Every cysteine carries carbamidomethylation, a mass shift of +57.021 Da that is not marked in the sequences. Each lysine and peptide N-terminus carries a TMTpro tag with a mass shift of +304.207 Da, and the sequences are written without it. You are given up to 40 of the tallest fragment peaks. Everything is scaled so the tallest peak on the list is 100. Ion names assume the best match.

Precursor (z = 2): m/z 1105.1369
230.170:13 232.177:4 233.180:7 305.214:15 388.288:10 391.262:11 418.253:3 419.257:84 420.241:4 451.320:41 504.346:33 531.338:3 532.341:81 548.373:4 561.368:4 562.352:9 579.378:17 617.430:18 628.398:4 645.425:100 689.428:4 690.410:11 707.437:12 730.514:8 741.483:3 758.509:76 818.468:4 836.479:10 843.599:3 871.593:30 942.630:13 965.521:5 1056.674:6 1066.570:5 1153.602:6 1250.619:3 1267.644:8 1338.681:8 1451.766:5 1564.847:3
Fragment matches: 451.320 (y1 +K), 579.378 (y2 +Q), 707.437 (y3 +Q), 836.479 (y4 +E), 965.521 (y5 +E), 1066.570 (y6 +T), 1153.602 (y7 +S), 1267.644 (y8 +N), 1338.681 (y9 +A), 1451.766 (y10 +L), 1564.847 (y11 +L), 419.257 (b1 +N), 532.341 (b2 +L), 645.425 (b3 +L), 758.509 (b4 +L), 871.593 (b5 +L), 942.630 (b6 +A), 1056.674 (b7 +N), 561.368 (y2-H2O), 562.352 (y2-NH3), 689.428 (y3-H2O), 690.410 (y3-NH3), 818.468 (y4-H2O), 1250.619 (y8-NH3), 628.398 (b3-NH3), 741.483 (b4-NH3), 391.262 (a1), 504.346 (a2), 617.430 (a3), 730.514 (a4), 843.599 (a5), 305.214 (tag ion)
Best candidate: NLLLLANSTEEQQK [0.99]
Molecular formula: C84[13C]14H167N21[15N]4O31
Monoisotopic mass: 2208.2611 Da
Matched intensity: 93%
Bonds covered: 13 of 13
Protein: Rho-associated protein kinase 2 (Rock2, Q62868)
Organism: Rattus norvegicus
Observed mass: 2208.259 Da

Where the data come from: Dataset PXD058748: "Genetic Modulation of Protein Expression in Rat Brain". Sample species: Rattus norvegicus. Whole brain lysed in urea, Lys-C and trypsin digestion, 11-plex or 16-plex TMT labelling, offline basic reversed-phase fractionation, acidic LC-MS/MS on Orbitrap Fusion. Enzyme: trypsin. Precursors were fragmented using HCD; instrument: Orbitrap Fusion.